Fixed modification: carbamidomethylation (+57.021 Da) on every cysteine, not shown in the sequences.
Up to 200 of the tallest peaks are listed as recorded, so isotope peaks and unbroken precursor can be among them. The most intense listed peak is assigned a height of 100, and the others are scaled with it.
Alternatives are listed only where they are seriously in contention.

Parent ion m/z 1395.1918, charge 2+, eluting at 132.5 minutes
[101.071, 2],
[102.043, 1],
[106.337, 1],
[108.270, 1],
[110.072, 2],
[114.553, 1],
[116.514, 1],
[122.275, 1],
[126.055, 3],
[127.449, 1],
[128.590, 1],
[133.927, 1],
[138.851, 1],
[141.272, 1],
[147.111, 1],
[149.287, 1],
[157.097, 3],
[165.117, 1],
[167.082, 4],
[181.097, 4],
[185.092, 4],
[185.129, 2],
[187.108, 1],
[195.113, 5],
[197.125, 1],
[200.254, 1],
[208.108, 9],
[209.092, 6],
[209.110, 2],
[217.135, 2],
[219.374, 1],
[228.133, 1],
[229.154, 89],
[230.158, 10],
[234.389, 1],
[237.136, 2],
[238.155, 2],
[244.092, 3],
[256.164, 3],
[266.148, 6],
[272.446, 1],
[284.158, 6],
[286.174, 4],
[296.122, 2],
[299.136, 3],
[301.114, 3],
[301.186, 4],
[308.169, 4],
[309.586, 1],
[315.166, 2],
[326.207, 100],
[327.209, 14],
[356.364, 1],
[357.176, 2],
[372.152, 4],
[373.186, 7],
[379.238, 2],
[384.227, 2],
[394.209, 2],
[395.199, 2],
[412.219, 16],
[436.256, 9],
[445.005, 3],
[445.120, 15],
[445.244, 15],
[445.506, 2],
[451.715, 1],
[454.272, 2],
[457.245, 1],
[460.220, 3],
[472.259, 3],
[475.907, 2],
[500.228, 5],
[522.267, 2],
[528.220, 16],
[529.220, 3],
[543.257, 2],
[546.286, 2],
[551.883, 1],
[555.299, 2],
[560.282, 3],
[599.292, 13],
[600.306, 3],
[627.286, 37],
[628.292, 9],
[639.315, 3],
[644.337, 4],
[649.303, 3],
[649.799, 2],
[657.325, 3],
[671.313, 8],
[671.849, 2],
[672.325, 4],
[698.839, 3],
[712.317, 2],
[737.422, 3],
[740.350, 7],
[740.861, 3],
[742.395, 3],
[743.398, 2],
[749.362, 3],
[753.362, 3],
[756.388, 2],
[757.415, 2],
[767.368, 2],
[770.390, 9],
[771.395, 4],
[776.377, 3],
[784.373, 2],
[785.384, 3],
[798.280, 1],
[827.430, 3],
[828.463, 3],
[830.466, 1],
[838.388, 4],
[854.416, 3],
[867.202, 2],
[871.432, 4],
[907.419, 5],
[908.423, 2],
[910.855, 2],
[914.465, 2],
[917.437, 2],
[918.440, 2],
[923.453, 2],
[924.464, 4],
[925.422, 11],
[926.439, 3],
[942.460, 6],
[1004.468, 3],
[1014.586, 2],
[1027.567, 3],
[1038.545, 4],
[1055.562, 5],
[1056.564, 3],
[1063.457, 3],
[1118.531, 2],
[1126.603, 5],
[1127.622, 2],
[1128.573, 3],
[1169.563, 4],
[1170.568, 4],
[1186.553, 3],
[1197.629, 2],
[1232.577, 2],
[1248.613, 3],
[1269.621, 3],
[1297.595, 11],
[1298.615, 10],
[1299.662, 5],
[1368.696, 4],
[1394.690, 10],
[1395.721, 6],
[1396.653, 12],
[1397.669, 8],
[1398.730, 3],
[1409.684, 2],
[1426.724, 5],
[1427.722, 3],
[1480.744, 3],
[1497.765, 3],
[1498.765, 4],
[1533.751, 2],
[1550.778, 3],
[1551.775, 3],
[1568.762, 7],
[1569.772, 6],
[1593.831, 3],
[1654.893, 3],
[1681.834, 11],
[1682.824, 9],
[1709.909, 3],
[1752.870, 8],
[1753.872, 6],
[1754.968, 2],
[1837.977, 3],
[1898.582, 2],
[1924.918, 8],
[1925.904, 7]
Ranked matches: {"FGGEHVPNSPFQVTALAGDQPSVQPPL": "strong"}
Modifications: none; Precursor error: -4.7 ppm; Bond coverage: 15 of 26; Source protein: Filamin-A (FLNA, P21333); Protein positions: 1726-1752; Species: Homo sapiens; Measured neutral mass: 2788.369 Da; Order not fixed by the main ion series: F1-H5, P7-N8, P10-Q12, G18-D19, P21-V23, P26-L27
Interpreted peaks: immonium Q (101.071), immonium H (110.072), int(SP-CO) (157.097), int(SP-H2O) (167.082), int(SP) (185.092), int(AL) (185.129), int(SV) (187.108), int(PP) (195.113), int(VP) (197.125), int(QV) (228.133), y(2) (229.154), y(2) 13C (230.158), int(HV) (237.136), int(DQ) (244.092), int(ALA) (256.164), int(PSV-H2O) (266.148), int(PSV) (284.158), int(TAL) (286.174), int(PNS) (299.136), int(GDQ) (301.114), int(SVQ) (315.166), y(3) (326.207), y(3) 13C (327.209), int(LAGD) (357.176), int(AGDQ) (372.152), int(PFQ) (373.186), int(QPSV) (412.219), y(4)-H2O (436.256), y(4) (454.272), int(SPFQ) (460.220), int(PFQV) (472.259), a(5) (500.228), b(5) (528.220), b(5) 13C (529.220), int(PNSPF) (543.257), a(6) (599.292), b(6) (627.286), b(6) 13C (628.292), int(PFQVTA) (644.337), int(PNSPFQ) (671.313), int(PNSPFQ) 13C (672.325), b(13) 2+ (698.839), y(7) (737.422), b(14)-H2O 2+ (740.350), b(14)-NH3 2+ (740.861), b(14) 2+ (749.362), b(15)-NH3 2+ (776.377), b(8) (838.388), b(9)-H2O (907.419), b(9)-H2O 13C (908.423), b(9) (925.422), b(9) 13C (926.439), b(10)-H2O (1004.468), b(12) (1297.595), b(12) 13C (1298.615), b(15) (1568.762), b(15) 13C (1569.772), b(16) (1681.834), b(16) 13C (1682.824), b(17) (1752.870), b(17) 13C (1753.872), b(19) (1924.918), b(19) 13C (1925.904)

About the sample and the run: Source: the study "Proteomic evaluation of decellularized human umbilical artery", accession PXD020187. The material is from Homo sapiens. Conditions of this sample: material: umbilical artery; treatment: decellularized (CHAPS then SDS detergent). Digestion of the proteins employed trypsin. Acquisition: HCD on LTQ.